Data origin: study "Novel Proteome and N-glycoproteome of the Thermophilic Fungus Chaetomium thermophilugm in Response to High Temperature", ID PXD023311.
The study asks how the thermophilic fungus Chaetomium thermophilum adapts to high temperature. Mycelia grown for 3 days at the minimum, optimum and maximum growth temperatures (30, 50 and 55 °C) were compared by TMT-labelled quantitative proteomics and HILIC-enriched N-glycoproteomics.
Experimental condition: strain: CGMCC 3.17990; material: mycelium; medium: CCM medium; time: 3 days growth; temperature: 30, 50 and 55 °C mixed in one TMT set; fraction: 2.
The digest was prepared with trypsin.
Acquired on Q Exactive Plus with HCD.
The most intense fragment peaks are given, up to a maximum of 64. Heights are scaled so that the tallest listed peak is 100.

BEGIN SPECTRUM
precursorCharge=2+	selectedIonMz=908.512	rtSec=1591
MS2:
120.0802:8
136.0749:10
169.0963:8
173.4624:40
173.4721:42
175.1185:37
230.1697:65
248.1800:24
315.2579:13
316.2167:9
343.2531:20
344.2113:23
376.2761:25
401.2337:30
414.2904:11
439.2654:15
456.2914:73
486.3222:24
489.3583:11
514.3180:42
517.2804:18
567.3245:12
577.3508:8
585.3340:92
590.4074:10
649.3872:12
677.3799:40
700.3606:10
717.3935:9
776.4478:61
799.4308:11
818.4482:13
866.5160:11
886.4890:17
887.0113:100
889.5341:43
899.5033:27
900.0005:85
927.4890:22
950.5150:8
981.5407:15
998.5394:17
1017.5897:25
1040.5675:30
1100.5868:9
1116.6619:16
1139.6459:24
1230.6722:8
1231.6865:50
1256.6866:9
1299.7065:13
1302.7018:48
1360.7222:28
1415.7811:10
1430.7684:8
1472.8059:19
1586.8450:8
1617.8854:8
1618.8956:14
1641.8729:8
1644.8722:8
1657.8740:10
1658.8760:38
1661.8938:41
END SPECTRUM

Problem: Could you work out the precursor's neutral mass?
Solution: 1815.009 Da [(m/z − 1.00728) × 2].

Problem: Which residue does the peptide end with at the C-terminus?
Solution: Arginine (R)

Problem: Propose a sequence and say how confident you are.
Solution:
- (+229.16)-NGIYVIQVDEPALR (high, 99%)

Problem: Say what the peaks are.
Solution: 585.3340 y5; 900.0005 precursor-NH3++; 456.2914 y4; 230.1697 whole tag; 776.4478 b5; 1231.6865 b9; 1302.7018 y11; 889.5341 b6; 514.3180 b3; 677.3799 b4; 175.1185 y1; 1040.5675 y9; 401.2337 b2; 1360.7222 b10; 899.5033 precursor-H2O++; 1017.5897 b7; 486.3222 a3; 1139.6459 y10; 344.2113 b1; 927.4890 y8; 1472.8059 y13; 1116.6619 b8; 439.2654 y4-NH3; 567.3245 y5-H2O; 649.3872 a4; 799.4308 y7; 136.0749 imm(Y); 700.3606 y6; 1415.7811 y12; 316.2167 a1; 169.0963 internal-PA

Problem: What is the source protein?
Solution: 5-methyltetrahydropteroyltriglutamate--homocysteine S-methyltransferase (CTHT_0023250, G0S4R4, Chaetomium thermophilum), residues 601 to 614.

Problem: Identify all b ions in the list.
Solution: b1, b2, b3, b4, b5, b6, b7, b8, b9 and b10.

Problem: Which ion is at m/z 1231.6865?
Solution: Assignment for m/z 1231.6865: b9, i.e. the first 9 residues (NGIYVIQVD), charge 1+.